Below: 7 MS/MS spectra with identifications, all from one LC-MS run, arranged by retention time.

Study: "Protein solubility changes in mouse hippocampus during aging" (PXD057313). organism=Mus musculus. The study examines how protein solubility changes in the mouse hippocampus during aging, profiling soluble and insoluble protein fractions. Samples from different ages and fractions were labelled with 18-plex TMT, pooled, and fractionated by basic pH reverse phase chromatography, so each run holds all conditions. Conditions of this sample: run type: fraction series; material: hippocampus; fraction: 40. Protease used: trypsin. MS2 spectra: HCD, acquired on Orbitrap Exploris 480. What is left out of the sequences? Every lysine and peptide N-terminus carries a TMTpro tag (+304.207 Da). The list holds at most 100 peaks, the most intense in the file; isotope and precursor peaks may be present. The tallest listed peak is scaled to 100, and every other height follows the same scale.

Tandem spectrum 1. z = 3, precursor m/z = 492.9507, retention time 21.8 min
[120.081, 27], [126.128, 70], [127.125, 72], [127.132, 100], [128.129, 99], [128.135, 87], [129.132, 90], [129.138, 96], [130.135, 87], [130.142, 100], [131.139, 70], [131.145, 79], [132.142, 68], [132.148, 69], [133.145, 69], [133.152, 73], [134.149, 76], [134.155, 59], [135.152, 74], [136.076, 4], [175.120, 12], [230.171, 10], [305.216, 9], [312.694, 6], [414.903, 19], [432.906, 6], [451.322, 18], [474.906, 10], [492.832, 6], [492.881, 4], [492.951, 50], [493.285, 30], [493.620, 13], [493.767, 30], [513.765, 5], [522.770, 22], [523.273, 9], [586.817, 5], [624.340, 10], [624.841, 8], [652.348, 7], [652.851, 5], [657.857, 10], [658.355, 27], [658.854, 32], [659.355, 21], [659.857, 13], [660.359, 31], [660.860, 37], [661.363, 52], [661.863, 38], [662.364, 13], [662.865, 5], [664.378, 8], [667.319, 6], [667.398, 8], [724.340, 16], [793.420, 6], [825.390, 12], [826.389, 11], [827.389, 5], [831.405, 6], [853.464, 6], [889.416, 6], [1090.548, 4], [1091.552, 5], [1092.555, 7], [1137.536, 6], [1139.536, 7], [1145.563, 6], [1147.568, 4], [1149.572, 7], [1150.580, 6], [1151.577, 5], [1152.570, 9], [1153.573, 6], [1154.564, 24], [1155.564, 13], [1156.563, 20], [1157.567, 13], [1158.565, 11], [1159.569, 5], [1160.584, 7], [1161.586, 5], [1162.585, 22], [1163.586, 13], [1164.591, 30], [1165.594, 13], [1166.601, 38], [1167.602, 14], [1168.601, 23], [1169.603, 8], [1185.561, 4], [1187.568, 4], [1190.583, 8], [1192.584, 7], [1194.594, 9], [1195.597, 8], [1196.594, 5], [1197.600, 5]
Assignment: YRGESEK
Est. probability: 90%
Formula: C52[13C]14H107N13[15N]4O20
Calculated monoisotopic mass: 1475.8229 Da
Share of listed intensity explained: 64%
Neutral mass: 1475.830 Da
Assignments: tag reporter 126.128, tag reporter 127.125, tag reporter 127.132, tag reporter 128.129, tag reporter 128.135, tag reporter 129.132, tag reporter 129.138, tag reporter 130.135, tag reporter 130.142, tag reporter 131.139, tag reporter 131.145, tag reporter 132.142, tag reporter 132.148, tag reporter 133.145, tag reporter 133.152, tag reporter 134.149, tag reporter 134.155, tag reporter 135.152, Imm-Y 136.076, cleaved tag 305.216, b2(2+) 312.694, y1 451.322, prec(3+) 492.951, prec(3+) iso1 493.285, prec(3+) iso2 493.620, b6(2+) 513.765, b3-NH3 664.378, y3 667.398, b4-NH3 793.420, y5 853.464

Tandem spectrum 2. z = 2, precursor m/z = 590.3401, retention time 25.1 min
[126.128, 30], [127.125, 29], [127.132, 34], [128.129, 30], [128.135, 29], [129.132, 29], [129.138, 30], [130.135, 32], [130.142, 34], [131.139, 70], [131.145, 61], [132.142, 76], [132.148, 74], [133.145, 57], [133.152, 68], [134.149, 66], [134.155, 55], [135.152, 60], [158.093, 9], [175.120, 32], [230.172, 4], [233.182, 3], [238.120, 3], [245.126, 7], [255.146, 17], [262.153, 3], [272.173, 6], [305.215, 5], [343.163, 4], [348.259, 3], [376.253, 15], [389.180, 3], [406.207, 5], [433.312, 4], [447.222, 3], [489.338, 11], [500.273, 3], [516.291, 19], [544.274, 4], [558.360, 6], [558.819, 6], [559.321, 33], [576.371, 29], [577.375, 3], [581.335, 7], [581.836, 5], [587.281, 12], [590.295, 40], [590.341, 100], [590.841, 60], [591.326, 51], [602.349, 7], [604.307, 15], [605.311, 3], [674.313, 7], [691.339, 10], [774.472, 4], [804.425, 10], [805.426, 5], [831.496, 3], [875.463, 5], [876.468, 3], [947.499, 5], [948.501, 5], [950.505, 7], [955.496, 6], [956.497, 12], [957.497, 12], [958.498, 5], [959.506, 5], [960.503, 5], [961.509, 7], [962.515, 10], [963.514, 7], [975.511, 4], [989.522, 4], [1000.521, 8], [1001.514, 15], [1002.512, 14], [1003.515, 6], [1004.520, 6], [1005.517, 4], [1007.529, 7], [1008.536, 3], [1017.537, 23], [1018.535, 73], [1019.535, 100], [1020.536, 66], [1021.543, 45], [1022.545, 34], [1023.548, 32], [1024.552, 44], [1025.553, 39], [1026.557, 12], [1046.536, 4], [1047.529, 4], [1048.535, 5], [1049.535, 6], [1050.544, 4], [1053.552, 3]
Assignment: ALSPTGSSR
Est. probability: 99%
Formula: C43[13C]7H87N13[15N]2O17
Calculated monoisotopic mass: 1178.6580 Da
Share of listed intensity explained: 59%
From protein: Protein unc-13 homolog A (Unc13a, Q4KUS2)
Neutral mass: 1178.666 Da
Assignments: tag reporter 126.128, tag reporter 127.125, tag reporter 127.132, tag reporter 128.129, tag reporter 128.135, tag reporter 129.132, tag reporter 129.138, tag reporter 130.135, tag reporter 130.142, tag reporter 131.139, tag reporter 131.145, tag reporter 132.142, tag reporter 132.148, tag reporter 133.145, tag reporter 133.152, tag reporter 134.149, tag reporter 134.155, tag reporter 135.152, y1-NH3 158.093, y1 175.120, y2-NH3 245.126, y2 262.153, cleaved tag 305.215, internal SPTG 343.163, a1 348.259, b1 376.253, y4-NH3 389.180, y4 406.207, b2 489.338, b3-H2O 558.360, b3 576.371, b3 iso1 577.375, prec-H2O(2+) 581.335, prec-H2O(2+) iso1 581.836, y6-NH3 587.281, prec(2+) 590.341, prec(2+) iso1 590.841, y6 604.307, y6 iso1 605.311, y7-NH3 674.313, y7 691.339, b5 774.472, y8 804.425, y8 iso1 805.426, b6 831.496

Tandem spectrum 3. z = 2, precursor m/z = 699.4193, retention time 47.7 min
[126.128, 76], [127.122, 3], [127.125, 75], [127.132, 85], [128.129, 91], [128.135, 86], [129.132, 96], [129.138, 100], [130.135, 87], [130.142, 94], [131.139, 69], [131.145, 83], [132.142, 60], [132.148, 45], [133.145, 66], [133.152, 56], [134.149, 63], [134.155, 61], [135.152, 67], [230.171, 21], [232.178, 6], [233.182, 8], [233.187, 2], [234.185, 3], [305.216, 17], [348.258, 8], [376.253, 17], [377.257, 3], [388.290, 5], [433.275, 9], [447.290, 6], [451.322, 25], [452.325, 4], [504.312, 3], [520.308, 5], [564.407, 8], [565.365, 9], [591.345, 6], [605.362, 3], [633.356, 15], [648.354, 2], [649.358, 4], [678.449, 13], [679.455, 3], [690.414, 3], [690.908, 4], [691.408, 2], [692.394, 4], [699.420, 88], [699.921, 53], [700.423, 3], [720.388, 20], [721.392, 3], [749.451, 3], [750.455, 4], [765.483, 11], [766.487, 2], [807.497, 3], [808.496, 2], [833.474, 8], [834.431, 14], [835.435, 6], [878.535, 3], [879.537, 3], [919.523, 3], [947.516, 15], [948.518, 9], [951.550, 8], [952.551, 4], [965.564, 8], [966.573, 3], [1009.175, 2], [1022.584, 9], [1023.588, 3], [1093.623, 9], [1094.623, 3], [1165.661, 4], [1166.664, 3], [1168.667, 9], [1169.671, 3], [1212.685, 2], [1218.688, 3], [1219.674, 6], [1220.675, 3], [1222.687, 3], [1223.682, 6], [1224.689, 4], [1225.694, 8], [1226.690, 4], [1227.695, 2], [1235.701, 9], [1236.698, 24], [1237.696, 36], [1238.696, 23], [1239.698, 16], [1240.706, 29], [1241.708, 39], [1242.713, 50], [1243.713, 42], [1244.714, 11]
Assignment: AAGESNLK
Est. probability: 95%
Formula: C48[13C]14H106N12[15N]4O19
Calculated monoisotopic mass: 1396.8171 Da
Share of listed intensity explained: 79%
From protein: Aldehyde dehydrogenase X, mitochondrial (Aldh1b1, Q9CZS1)
Neutral mass: 1396.824 Da
Assignments: tag reporter 126.128, tag reporter 127.122, tag reporter 127.125, tag reporter 127.132, tag reporter 128.129, tag reporter 128.135, tag reporter 129.132, tag reporter 129.138, tag reporter 130.135, tag reporter 130.142, tag reporter 131.139, tag reporter 131.145, tag reporter 132.142, tag reporter 132.148, tag reporter 133.145, tag reporter 133.152, tag reporter 134.149, tag reporter 134.155, tag reporter 135.152, cleaved tag 305.216, a1 348.258, b1 376.253, b1 iso1 377.257, b2 447.290, y1 451.322, y1 iso1 452.325, b3 504.312, y2 564.407, a4 605.362, b4 633.356, y3 678.449, y3 iso1 679.455, prec-H2O(2+) 690.414, prec-NH3(2+) 690.908, prec-NH3(2+) iso1 691.408, a5 692.394, prec(2+) 699.420, prec(2+) iso1 699.921, prec(2+) iso2 700.423, b5 720.388, b5 iso1 721.392, y4 765.483, y4 iso1 766.487, b6 834.431, b6 iso1 835.435, a7 919.523, b7 947.516, b7 iso1 948.518, y6 951.550, y6 iso1 952.551, y7 1022.584, y7 iso1 1023.588
Probably co-isolated: QSAELNK (2+, m/z 699.42): b2 520.308, y2 565.365, b3 591.345, y4 807.497, b5 833.474, y5 878.535, y6 965.564

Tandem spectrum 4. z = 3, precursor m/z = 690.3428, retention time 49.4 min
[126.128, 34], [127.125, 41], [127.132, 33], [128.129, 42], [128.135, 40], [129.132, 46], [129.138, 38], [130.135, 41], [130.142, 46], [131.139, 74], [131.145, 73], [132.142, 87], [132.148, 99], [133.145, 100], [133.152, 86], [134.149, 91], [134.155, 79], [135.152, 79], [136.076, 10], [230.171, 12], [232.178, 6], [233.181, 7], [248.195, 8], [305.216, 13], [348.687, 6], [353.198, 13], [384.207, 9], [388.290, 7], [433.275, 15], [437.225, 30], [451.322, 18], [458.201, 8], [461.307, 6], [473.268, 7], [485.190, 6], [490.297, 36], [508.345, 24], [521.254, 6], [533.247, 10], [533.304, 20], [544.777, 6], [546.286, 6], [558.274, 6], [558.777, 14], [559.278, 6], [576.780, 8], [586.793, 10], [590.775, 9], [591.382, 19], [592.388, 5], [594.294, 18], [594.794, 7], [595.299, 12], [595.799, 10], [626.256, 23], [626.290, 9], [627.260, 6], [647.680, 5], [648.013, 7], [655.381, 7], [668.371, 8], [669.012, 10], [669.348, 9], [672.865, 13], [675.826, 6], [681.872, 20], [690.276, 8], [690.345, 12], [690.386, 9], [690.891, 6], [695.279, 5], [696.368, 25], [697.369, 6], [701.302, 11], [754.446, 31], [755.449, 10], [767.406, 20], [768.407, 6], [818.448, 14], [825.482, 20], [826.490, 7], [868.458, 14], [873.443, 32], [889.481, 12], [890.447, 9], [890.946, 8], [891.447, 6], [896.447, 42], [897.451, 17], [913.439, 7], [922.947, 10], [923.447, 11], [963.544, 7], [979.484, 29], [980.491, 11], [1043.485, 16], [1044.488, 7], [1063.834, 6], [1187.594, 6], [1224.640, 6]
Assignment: NNYAEM(ox)HAYM(ox)GK
Est. probability: 99%
Formula: C77[13C]14H139N19[15N]4O27S2
Calculated monoisotopic mass: 2068.0003 Da
Share of listed intensity explained: 75%
From protein: Glutamate receptor ionotropic, NMDA 2B (Grin2b, Q01097)
Neutral mass: 2068.007 Da
Assignments: tag reporter 126.128, tag reporter 127.125, tag reporter 127.132, tag reporter 128.129, tag reporter 128.135, tag reporter 129.132, tag reporter 129.138, tag reporter 130.135, tag reporter 130.142, tag reporter 131.139, tag reporter 131.145, tag reporter 132.142, tag reporter 132.148, tag reporter 133.145, tag reporter 133.152, tag reporter 134.149, tag reporter 134.155, tag reporter 135.152, Imm-Y 136.076, cleaved tag 305.216, y1 451.322, y2 508.345, b2 533.304, b7(2+) 590.775, y3-CH4SO 591.382, y3-CH4SO iso1 592.388, b8(2+) 626.290, y3 655.381, a3 668.371, prec-CH4SO(3+) 669.012, prec-CH4SO(3+) iso1 669.348, prec(3+) 690.345, b3 696.368, b3 iso1 697.369, y4-CH4SO 754.446, y4-CH4SO iso1 755.449, b4 767.406, b4 iso1 768.407, y4 818.448, y5-CH4SO 825.482, y5-CH4SO iso1 826.490, a5 868.458, y5 889.481, b5 896.447, b5 iso1 897.451, b6-CH4SO 979.484, b6-CH4SO iso1 980.491, b6 1043.485, b6 iso1 1044.488

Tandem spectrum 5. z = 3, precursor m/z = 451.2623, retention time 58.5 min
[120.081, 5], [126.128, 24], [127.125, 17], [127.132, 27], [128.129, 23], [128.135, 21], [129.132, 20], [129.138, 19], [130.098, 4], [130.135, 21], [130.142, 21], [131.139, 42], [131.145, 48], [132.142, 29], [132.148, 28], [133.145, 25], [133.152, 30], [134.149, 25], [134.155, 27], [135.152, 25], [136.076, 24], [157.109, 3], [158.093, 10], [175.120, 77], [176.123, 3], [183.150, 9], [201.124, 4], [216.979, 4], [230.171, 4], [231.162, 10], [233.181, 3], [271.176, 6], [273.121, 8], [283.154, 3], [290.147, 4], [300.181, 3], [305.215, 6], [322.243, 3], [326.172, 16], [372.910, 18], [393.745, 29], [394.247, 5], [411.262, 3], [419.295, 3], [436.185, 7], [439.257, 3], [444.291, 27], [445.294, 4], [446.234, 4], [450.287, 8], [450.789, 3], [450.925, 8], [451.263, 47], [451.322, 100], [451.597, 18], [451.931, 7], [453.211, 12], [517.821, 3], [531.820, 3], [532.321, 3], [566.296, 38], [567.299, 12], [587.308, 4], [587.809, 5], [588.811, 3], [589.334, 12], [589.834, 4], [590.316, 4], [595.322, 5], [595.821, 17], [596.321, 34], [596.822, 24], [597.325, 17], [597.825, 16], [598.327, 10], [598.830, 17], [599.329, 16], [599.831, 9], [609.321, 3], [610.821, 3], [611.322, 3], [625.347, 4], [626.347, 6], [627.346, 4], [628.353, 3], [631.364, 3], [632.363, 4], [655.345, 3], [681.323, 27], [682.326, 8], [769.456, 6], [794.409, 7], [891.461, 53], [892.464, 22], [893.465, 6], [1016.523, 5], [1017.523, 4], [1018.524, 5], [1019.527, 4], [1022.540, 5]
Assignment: RPLDIYDR
Est. probability: 99%
Formula: C54[13C]7H99N15[15N]2O17
Calculated monoisotopic mass: 1350.7580 Da
Share of listed intensity explained: 68%
From protein: YLP motif-containing protein 1 (Ylpm1, D3YWX2)
Neutral mass: 1350.765 Da
Assignments: tag reporter 126.128, tag reporter 127.125, tag reporter 127.132, tag reporter 128.129, tag reporter 128.135, tag reporter 129.132, tag reporter 129.138, tag reporter 130.135, tag reporter 130.142, tag reporter 131.139, tag reporter 131.145, tag reporter 132.142, tag reporter 132.148, tag reporter 133.145, tag reporter 133.152, tag reporter 134.149, tag reporter 134.155, tag reporter 135.152, Imm-Y 136.076, y1-H2O 157.109, y1-NH3 158.093, y1 175.120, y1 iso1 176.123, b1(2+) 231.162, b2-NH3(2+) 271.176, y2-NH3 273.121, y2 290.147, cleaved tag 305.215, internal PLD 326.172, b4(2+) 393.745, b4(2+) iso1 394.247, y3-NH3 436.185, internal PLDI 439.257, y7(2+) 446.234, prec(3+) 451.263, prec(3+) iso1 451.597, prec(3+) iso2 451.931, y3 453.211, b6(2+) 531.820, b6(2+) iso1 532.321, y4 566.296, y4 iso1 567.299, b7(2+) 589.334, b7(2+) iso1 589.834, y5 681.323, y5 iso1 682.326, b4-NH3 769.456, y6 794.409, y7 891.461, y7 iso1 892.464, y7 iso2 893.465

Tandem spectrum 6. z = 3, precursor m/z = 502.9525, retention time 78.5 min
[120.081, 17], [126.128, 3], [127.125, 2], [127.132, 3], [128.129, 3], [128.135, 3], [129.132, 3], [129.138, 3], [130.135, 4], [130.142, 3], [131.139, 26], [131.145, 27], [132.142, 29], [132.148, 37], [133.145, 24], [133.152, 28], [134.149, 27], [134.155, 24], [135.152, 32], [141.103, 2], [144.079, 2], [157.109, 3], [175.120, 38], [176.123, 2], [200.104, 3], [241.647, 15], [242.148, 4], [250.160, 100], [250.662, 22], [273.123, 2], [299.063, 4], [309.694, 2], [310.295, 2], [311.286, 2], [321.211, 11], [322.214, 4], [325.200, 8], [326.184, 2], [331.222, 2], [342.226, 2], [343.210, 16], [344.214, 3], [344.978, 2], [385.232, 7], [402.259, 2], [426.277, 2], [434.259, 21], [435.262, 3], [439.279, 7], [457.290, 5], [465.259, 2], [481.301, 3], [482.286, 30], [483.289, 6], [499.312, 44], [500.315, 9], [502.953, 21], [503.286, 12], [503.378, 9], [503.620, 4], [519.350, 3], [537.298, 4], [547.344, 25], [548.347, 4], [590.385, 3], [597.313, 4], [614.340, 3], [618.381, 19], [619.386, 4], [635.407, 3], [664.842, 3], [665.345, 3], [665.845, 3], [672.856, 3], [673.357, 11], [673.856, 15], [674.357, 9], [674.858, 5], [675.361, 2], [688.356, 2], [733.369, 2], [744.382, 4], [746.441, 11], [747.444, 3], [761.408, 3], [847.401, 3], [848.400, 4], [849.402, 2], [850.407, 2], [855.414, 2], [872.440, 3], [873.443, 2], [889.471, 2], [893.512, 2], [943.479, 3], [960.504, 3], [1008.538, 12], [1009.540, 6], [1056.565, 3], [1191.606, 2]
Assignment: ELAQFDPARR
Est. probability: 99%
Formula: C60[13C]7H108N18[15N]2O19
Calculated monoisotopic mass: 1505.8275 Da
Share of listed intensity explained: 83%
From protein: Immunoglobulin-like domain-containing receptor 2 (Ildr2, B5TVM2)
Neutral mass: 1505.836 Da
Assignments: Imm-F 120.081, tag reporter 126.128, tag reporter 127.125, tag reporter 127.132, tag reporter 128.129, tag reporter 128.135, tag reporter 129.132, tag reporter 129.138, tag reporter 130.135, tag reporter 130.142, tag reporter 131.139, tag reporter 131.145, tag reporter 132.142, tag reporter 132.148, tag reporter 133.145, tag reporter 133.152, tag reporter 134.149, tag reporter 134.155, tag reporter 135.152, y1-H2O 157.109, y1 175.120, y1 iso1 176.123, internal AQ 200.104, y4-NH3(2+) 241.647, y4-NH3(2+) iso1 242.148, y4(2+) 250.160, y4(2+) iso1 250.662, internal PAR 325.200, y2 331.222, y3-NH3 385.232, y3 402.259, b1 434.259, b1 iso1 435.262, y4-H2O 481.301, y4-NH3 482.286, y4-NH3 iso1 483.289, y4 499.312, y4 iso1 500.315, prec(3+) 502.953, prec(3+) iso1 503.286, prec(3+) iso2 503.620, a2 519.350, y9(2+) 537.298, b2 547.344, b2 iso1 548.347, a3 590.385, y5-NH3 597.313, y5 614.340, b3 618.381, b3 iso1 619.386, y6-NH3 744.382, b4 746.441, b4 iso1 747.444, y6 761.408, y7-NH3 872.440, y7-NH3 iso1 873.443, y7 889.471, b5 893.512, y8-NH3 943.479, y8 960.504, b6 1008.538, b6 iso1 1009.540, y9-NH3 1056.565

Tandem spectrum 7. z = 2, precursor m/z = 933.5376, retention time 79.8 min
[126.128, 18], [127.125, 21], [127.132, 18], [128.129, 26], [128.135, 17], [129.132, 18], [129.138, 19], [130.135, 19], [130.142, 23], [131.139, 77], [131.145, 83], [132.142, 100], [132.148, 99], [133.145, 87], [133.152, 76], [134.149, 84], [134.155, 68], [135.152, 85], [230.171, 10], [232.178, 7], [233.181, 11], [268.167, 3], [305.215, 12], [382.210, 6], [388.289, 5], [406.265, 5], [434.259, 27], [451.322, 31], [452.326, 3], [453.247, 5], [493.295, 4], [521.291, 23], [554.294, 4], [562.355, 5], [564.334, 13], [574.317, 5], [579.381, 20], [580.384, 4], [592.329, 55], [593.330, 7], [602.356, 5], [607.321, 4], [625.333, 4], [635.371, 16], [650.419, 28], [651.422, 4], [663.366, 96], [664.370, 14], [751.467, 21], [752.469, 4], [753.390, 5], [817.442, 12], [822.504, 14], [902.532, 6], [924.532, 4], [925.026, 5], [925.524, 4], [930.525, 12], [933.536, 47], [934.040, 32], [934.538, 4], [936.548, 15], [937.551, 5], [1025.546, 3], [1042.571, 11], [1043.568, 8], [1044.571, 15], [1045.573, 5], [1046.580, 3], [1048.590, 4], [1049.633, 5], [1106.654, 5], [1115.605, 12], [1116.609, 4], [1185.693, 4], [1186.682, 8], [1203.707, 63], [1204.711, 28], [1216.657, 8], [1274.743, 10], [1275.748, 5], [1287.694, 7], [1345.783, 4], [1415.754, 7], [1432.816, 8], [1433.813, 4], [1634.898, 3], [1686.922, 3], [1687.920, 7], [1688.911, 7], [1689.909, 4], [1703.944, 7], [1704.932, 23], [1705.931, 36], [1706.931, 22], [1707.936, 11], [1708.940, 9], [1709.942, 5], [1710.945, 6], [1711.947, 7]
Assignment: ESAAPGLNATAQK
Est. probability: 99%
Formula: C68[13C]14H138N18[15N]4O26
Calculated monoisotopic mass: 1865.0504 Da
Share of listed intensity explained: 89%
From protein: G protein-regulated inducer of neurite outgrowth 3 (Gprin3, Q8BWS5)
Neutral mass: 1865.061 Da
Assignments: tag reporter 126.128, tag reporter 127.125, tag reporter 127.132, tag reporter 128.129, tag reporter 128.135, tag reporter 129.132, tag reporter 129.138, tag reporter 130.135, tag reporter 130.142, tag reporter 131.139, tag reporter 131.145, tag reporter 132.142, tag reporter 132.148, tag reporter 133.145, tag reporter 133.152, tag reporter 134.149, tag reporter 134.155, tag reporter 135.152, internal PGL 268.167, cleaved tag 305.215, internal PGLN 382.210, a1 406.265, b1 434.259, y1 451.322, y1 iso1 452.326, internal PGLNA 453.247, a2 493.295, b2 521.291, internal PGLNAT 554.294, y2-NH3 562.355, a3 564.334, b3-H2O 574.317, y2 579.381, y2 iso1 580.384, b3 592.329, b3 iso1 593.330, y9(2+) 602.356, a4 635.371, y3 650.419, y3 iso1 651.422, b4 663.366, b4 iso1 664.370, y4 751.467, y4 iso1 752.469, b6 817.442, y5 822.504, a7 902.532, prec-H2O(2+) 924.532, prec-H2O(2+) iso1 925.026, prec-H2O(2+) iso2 925.524, b7 930.525, prec(2+) 933.536, prec(2+) iso1 934.040, prec(2+) iso2 934.538, y6 936.548, y6 iso1 937.551, b8 1044.571, b8 iso1 1045.573, b8 iso2 1046.580, y7 1049.633, y8 1106.654, b9 1115.605, b9 iso1 1116.609, y9-H2O 1185.693, y9-NH3 1186.682, y9 1203.707, y9 iso1 1204.711, b10 1216.657, y10 1274.743, y10 iso1 1275.748, b11 1287.694, y11 1345.783, b12 1415.754, y12 1432.816, y12 iso1 1433.813